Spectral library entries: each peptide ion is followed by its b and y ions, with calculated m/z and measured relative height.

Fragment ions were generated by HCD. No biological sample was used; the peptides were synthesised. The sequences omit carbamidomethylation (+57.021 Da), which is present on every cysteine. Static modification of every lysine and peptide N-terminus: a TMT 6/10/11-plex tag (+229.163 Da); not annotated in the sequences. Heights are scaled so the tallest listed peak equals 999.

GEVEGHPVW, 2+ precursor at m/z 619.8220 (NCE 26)
- 205.097 -> 40 "y1"
- 304.166 -> 40 "y2"
- 401.218 -> 430 "y3"
- 416.234 -> 40 "b2"
- 419.716 -> 549 "b6(2+)"
- 468.243 -> 260 "b7(2+)"
- 515.303 -> 30 "b3"
- 517.777 -> 919 "b8(2+)"
- 538.277 -> 10 "y4"
- 595.299 -> 40 "y5"
- 644.345 -> 110 "b4"
- 701.367 -> 270 "b5"
- 838.426 -> 999 "b6"

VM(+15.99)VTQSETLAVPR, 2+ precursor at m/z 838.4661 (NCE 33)
- 175.119 -> 230 "y1"
- 272.172 -> 559 "y2"
- 329.239 -> 999 "b1"
- 371.240 -> 110 "y3"
- 442.277 -> 120 "y4"
- 476.274 -> 200 "b2"
- 555.361 -> 70 "y5"
- 575.342 -> 160 "b3"
- 656.409 -> 350 "y6"
- 676.390 -> 100 "b4"
- 785.452 -> 400 "y7"
- 804.449 -> 120 "b5"
- 872.484 -> 250 "y8"
- 1000.542 -> 190 "y9"
- 1020.523 -> 120 "b7"
- 1101.590 -> 430 "y10"
- 1121.571 -> 110 "b8"
- 1200.658 -> 250 "y11"
- 1305.692 -> 140 "b10"
- 1347.694 -> 90 "y12"
- 1404.761 -> 120 "b11"

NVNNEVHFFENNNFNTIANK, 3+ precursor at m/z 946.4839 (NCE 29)
- 344.213 -> 250 "b1"
- 376.276 -> 470 "y1"
- 443.282 -> 170 "b2"
- 490.319 -> 340 "y2"
- 518.772 -> 470 "b7(2+)"
- 557.324 -> 190 "b3"
- 561.356 -> 589 "y3"
- 592.307 -> 110 "b8(2+)"
- 665.841 -> 60 "b9(2+)"
- 671.367 -> 290 "b4"
- 674.440 -> 190 "y4"
- 730.362 -> 50 "b10(2+)"
- 775.488 -> 160 "y5"
- 787.383 -> 40 "b11(2+)"
- 800.410 -> 999 "b5"
- 844.405 -> 10 "b12(2+)"
- 889.530 -> 130 "y6"
- 899.478 -> 929 "b6"

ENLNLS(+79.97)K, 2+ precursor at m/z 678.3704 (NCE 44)
- 359.213 -> 919 "b1"
- 376.276 -> 500 "y1"
- 473.256 -> 999 "b2"
- 586.340 -> 370 "b3"
- 700.383 -> 669 "b4"
- 813.467 -> 170 "b5"